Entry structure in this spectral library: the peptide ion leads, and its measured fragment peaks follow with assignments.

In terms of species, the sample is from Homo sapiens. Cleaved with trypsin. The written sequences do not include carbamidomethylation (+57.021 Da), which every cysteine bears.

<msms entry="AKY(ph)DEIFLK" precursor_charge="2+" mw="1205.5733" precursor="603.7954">
<mz_array>800.32 568.28 947.40 649.39 474.20 339.24 721.35 1007.48 594.81 801.40 573.77 490.30 1050.51 586.78 764.41 748.27 387.17 586.68 1060.48 460.20 720.31 744.29 594.80 799.29 758.28 671.28 974.45 559.20 375.16 1007.44 796.15 548.27 590.23 932.51 930.34 834.37 359.06 793.36 558.22 461.11 947.38 817.35 401.13 705.34 645.77 935.48 801.36 475.08 641.23 610.28 688.26 714.97 605.60 802.53 619.35 818.31 558.21 834.31 709.14 612.70 946.56 1062.48 636.18 605.67</mz_array>
<intensity_array>999 762 543 535 514 469 462 458 414 375 362 354 348 343 329 310 304 300 300 296 289 279 262 260 252 246 246 242 231 227 212 200 200 200 198 196 183 181 177 175 171 164 160 152 148 148 146 137 137 127 123 123 121 119 117 114 106 104 100 98 96 92 83 77</intensity_array>
<label>"b6+" "y8++" "" "y5+" "b7++" "" "" "" "" "" "" "" "" "" "y6+" "" "" "" "b8+" "" "" "" "parent-H2O++" "" "" "" "" "" "" "y7+" "" "" "" "" "" "" "" "" "" "" "b7+" "" "" "" "" "" "" "" "" "" "" "" "" "" "" "" "" "" "" "" "" "" "" ""</label>
</msms>
Confidence: 0.99